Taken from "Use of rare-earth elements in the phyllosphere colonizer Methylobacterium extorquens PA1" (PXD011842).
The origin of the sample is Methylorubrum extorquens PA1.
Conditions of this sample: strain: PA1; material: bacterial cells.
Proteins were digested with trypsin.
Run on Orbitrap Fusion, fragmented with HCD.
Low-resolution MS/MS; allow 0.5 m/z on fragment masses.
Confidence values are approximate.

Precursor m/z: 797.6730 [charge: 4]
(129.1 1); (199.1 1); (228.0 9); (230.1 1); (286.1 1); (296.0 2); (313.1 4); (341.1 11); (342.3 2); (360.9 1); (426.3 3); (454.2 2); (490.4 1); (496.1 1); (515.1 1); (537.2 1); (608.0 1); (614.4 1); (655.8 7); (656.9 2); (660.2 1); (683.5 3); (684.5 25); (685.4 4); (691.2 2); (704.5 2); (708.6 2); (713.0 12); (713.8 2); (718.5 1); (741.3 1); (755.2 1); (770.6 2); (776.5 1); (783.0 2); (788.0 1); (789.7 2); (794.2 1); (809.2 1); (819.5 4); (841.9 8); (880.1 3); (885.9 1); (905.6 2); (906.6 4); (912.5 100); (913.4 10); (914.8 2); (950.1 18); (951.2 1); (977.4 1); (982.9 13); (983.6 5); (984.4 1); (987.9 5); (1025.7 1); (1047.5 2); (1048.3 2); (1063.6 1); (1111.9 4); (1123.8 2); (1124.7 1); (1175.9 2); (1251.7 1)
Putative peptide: GGIIIPDTAKEKPQEGEIVAVGPGARDEQGR
Conf.: 0.90
PTMs: none
Molecular formula: C136H227N41O47
Matched intensity: 59%
Backbone bonds with an ion: 8 of 30
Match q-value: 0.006
Residues whose order the peaks leave open: G1-I3, P6-A9, E11-K12, P13-E15, G16-E17, I18-R31
What each peak is:
mz,ion
228.0,b3
313.1,a4
341.1,b4
426.3,a5
454.2,b5
655.8,y19^3
713.0,y14^2
789.7,b15^2
912.5,y26^3
950.1,y27^3
982.9,y19^2
1111.9,y21^2
1175.9,y22^2